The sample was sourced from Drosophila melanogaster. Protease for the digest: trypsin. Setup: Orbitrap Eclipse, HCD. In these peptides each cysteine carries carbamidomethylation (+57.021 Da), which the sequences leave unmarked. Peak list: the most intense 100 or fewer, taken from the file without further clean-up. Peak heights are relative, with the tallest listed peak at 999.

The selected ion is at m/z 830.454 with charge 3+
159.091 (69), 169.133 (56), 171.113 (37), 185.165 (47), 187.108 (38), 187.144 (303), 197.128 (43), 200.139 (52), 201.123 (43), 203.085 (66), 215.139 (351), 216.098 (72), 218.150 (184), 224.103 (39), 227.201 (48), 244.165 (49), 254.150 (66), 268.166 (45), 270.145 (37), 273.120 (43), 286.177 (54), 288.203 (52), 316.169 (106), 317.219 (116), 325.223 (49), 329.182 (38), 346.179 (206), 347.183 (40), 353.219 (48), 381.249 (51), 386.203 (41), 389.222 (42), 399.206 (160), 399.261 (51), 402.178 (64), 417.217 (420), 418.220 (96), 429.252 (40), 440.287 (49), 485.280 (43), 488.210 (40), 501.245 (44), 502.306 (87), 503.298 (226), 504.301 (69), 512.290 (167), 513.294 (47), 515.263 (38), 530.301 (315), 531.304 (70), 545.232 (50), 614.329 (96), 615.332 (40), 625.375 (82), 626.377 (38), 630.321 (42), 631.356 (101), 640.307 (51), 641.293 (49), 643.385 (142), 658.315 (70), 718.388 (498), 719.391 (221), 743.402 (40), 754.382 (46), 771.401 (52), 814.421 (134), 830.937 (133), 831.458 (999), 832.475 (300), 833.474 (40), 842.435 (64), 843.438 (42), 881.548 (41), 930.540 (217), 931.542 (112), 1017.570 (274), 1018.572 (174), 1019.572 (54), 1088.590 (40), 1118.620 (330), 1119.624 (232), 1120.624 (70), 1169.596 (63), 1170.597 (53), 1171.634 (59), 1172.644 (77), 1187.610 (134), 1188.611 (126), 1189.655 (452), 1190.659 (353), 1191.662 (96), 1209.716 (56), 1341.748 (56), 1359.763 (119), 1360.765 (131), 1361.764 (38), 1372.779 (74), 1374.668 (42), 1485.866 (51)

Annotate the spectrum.
159.09 (Imm-W), 171.11 (internal-LG), 187.11 (internal-SV), 187.14 (a2), 197.13 (b2-18), 200.14 (y2-18), 201.12 (y2-17), 203.09 (internal-MA), 215.14 (b2), 216.10 (internal-TN), 218.15 (y2), 268.17 (internal-IAT-18), 273.12 (internal-GTN), 286.18 (internal-IAT), 316.17 (internal-LMA), 317.22 (y3), 329.18 (internal-LSQ), 346.18 (b3), 347.18 (b3 isotope), 386.20 (internal-LGTN), 389.22 (a4), 399.21 (b4-18), 402.18 (internal-SQW), 417.22 (b4), 418.22 (b4 isotope), 429.25 (internal-LMAI), 501.25 (internal-SQWV), 502.31 (a5), 503.30 (y4), 504.30 (y4 isotope), 512.29 (b5-18), 513.29 (b5-18 isotope), 515.26 (internal-LSQW), 530.30 (b5), 531.30 (b5 isotope), 614.33 (y5-17), 615.33 (y5-17 isotope), 625.38 (b6-18), 626.38 (b6-18 isotope), 631.36 (y5), 643.39 (b6), 718.39 (y6), 719.39 (y6 isotope), 930.54 (y8), 931.54 (y8 isotope), 1017.57 (y9), 1018.57 (y9 isotope), 1019.57 (y9 2nd isotope), 1118.62 (y10), 1119.62 (y10 isotope), 1120.62 (y10 2nd isotope), 1169.60 (b12-18), 1170.60 (b12-18 isotope), 1187.61 (b12), 1188.61 (b12 isotope), 1189.66 (y11), 1190.66 (y11 isotope), 1191.66 (y11 2nd isotope), 1341.75 (y13-18), 1359.76 (y13), 1360.77 (y13 isotope), 1361.76 (y13 2nd isotope)

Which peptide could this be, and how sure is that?
* TLMAILGTNSQGIATSVLSQWVAK (0.99)

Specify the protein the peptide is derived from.
Protein-lysine N-trimethyltransferase SMYD5 (Smyd5, Q9VDD0), residues 226 to 249.

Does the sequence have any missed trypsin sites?
No.

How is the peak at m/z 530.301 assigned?
The peak at m/z 530.301 belongs to b5, i.e. the first 5 residues (TLMAI), charge 1+.